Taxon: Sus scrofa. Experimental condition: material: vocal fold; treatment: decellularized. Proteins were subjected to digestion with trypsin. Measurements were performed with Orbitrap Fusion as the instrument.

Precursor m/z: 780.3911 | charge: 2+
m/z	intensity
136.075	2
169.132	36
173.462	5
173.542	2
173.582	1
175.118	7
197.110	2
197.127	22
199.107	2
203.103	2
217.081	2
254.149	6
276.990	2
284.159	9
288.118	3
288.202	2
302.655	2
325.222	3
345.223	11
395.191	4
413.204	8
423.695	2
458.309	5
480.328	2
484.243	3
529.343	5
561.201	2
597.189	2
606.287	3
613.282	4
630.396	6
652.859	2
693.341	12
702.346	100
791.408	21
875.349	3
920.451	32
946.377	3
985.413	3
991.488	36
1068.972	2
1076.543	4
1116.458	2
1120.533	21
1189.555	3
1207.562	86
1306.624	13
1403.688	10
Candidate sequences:
1) GVPVSEAEC(cm)TALGLR (prob. 99%)
Modified residues: carboxymethylation on C9; Elemental formula: C65H110N18O24S; Error: +1.0 ppm; Matched intensity: 89%; Cleavages seen: 13 of 14; Measured neutral mass: 1558.768 Da; Order taken from the database: G1-V2
Ions assigned:
136.075	2	?
169.132	36	internal VP-CO
173.462	5	?
173.542	2	?
173.582	1	?
175.118	7	y1
197.110	2	?
197.127	22	internal VP
199.107	2	?
203.103	2	?
217.081	2	internal SE
254.149	6	b3
276.990	2	?
284.159	9	internal PVS
288.118	3	internal SEA
288.202	2	y2
302.655	2	?
325.222	3	?
345.223	11	y3
395.191	4	?
413.204	8	internal PVSE
423.695	2	?
458.309	5	y4
480.328	2	?
484.243	3	internal PVSEA
529.343	5	y5
561.201	2	?
597.189	2	?
606.287	3	?
613.282	4	internal PVSEAE
630.396	6	y6
652.859	2	?
693.341	12	y13-H2O++
702.346	100	y13++
791.408	21	y7
875.349	3	?
920.451	32	y8
946.377	3	?
985.413	3	?
991.488	36	y9
1068.972	2	?
1076.543	4	?
1116.458	2	?
1120.533	21	y10
1189.555	3	y11-H2O
1207.562	86	y11
1306.624	13	y12
1403.688	10	y13